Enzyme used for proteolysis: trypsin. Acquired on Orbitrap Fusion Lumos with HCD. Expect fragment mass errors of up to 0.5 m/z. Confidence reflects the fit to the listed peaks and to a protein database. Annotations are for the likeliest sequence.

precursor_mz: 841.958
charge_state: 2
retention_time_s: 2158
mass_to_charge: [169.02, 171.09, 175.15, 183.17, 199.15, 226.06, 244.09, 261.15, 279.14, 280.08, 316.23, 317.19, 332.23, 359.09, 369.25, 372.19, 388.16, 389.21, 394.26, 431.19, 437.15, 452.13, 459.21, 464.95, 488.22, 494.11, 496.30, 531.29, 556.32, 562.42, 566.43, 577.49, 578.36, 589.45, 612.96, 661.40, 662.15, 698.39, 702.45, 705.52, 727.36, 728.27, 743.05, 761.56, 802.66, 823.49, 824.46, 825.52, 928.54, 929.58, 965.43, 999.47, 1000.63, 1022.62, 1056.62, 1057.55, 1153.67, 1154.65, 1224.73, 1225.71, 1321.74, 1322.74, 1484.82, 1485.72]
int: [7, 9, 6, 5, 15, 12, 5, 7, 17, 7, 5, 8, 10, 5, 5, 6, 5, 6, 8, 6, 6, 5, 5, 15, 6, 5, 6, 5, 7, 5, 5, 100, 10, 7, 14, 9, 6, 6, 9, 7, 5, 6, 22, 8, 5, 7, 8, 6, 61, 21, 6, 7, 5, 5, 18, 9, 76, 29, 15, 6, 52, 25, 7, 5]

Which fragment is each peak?
175.15 → y1 +R
389.21 → y3 +IT
589.45 → y5 +AE
702.45 → y6 +L
928.54 → y8 +PE
464.95 → y8²⁺
999.47 → y9 +A
1056.62 → y10 +G
1153.67 → y11 +P
577.49 → y11²⁺
1224.73 → y12 +A
612.96 → y12²⁺
1321.74 → y13 +P
661.40 → y13²⁺
1484.82 → y14 +Y
743.05 → y14²⁺
199.15 → b2 +VV
459.21 → b4 +YP
372.19 → y3-NH3
171.09 → a2
727.36 → a8
824.46 → a9
929.58 → y8+i
1000.63 → y9+i
1057.55 → y10+i
1154.65 → y11+i
1225.71 → y12+i
1322.74 → y13+i
1485.72 → y14+i

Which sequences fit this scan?
1. VVYPAPGAPELAEITR (confidence 0.99)

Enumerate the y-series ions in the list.
y1, y3, y5, y6, y8, y9, y10, y11, y12, y13 and y14.

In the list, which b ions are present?
b2 and b4.

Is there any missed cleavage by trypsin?
There are none.